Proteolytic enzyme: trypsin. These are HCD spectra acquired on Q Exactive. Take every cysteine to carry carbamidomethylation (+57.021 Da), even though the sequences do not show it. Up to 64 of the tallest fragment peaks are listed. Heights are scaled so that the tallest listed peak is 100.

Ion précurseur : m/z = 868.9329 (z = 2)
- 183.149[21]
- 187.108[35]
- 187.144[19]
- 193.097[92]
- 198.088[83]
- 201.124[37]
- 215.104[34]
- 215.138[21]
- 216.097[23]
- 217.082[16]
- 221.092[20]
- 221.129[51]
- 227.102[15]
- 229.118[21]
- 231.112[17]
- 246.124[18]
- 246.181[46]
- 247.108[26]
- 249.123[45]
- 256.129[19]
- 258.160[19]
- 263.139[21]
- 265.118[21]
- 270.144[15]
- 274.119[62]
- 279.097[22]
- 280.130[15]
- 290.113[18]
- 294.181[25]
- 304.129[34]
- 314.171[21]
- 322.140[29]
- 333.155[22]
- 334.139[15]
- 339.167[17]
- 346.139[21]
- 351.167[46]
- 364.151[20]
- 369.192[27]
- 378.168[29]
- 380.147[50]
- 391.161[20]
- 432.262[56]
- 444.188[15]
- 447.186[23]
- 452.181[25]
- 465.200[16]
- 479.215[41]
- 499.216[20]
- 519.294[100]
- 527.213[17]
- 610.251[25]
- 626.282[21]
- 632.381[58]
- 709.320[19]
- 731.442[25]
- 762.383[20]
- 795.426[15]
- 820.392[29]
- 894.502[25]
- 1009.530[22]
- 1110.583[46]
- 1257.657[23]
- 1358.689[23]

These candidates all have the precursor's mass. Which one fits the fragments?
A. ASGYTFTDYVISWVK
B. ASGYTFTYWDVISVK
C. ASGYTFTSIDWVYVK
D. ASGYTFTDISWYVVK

A, sequence ASGYTFTDYVISWVK. Matched b and y ions: 11 for A, 6 for B, 6 for C and 7 for D.

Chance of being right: 0.99
Annotation:
246.181	y2
432.262	y3
519.294	y4
632.381	y5
731.442	y6
894.502	y7
1009.530	y8
1110.583	y9
1257.657	y10
1358.689	y11
216.097	b3
198.088	b3-H2O
304.129	internal GYT-H2O
322.140	internal GYT
346.139	internal FTD-H2O
364.151	internal FTD
378.168	internal DYV
380.147	internal TDY
465.200	internal TFTD
479.215	internal TDYV
527.213	internal FTDY